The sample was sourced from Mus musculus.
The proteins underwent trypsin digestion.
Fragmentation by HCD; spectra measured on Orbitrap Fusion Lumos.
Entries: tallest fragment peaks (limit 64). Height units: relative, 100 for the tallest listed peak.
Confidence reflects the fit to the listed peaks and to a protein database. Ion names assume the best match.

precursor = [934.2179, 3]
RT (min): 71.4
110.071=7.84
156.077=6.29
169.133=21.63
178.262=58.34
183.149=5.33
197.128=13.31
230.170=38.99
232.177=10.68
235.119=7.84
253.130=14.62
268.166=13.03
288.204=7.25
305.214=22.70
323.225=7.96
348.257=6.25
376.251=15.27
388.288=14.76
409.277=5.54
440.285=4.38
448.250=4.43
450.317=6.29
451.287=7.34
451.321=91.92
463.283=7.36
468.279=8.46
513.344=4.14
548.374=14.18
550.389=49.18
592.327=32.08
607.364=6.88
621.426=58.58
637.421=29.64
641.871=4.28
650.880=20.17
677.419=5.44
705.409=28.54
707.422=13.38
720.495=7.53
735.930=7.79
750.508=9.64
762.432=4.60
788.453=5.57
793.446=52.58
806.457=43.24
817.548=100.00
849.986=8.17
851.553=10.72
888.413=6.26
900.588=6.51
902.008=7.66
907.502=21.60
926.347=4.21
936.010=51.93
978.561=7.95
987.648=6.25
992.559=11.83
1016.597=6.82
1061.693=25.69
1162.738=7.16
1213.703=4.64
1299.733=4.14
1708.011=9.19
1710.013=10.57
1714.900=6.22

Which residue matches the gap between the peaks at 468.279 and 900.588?
The match is lysine (K) with a TMTpro tag: gap 432.309, residue mass 432.302.

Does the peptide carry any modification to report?
Yes, it bears a TMTpro tag on the N-terminus, a TMTpro tag on K2 and a TMTpro tag on K18.

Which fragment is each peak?
m/z 169.133: internal-PV-CO
m/z 197.128: internal-PV
m/z 268.166: internal-GIP
m/z 305.214: tag ion
m/z 409.277: y5^2
m/z 440.285: a1
m/z 451.321: y1
m/z 468.279: b1
m/z 550.389: y2
m/z 607.364: b5^2
m/z 621.426: y3
m/z 641.871: b6-H2O^2
m/z 650.880: b6^2
m/z 707.422: b7^2
m/z 720.495: y4
m/z 735.930: b8^2
m/z 793.446: b9^2
m/z 817.548: y5
m/z 849.986: b10^2
m/z 900.588: b2
m/z 907.502: b11^2
m/z 936.010: b12^2
m/z 987.648: y7
m/z 992.559: b13^2

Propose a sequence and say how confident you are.
[TMTpro]-YK[TMTpro]QGQSLGDLDGIPVAVK[TMTpro]
Estimated confidence: 0.99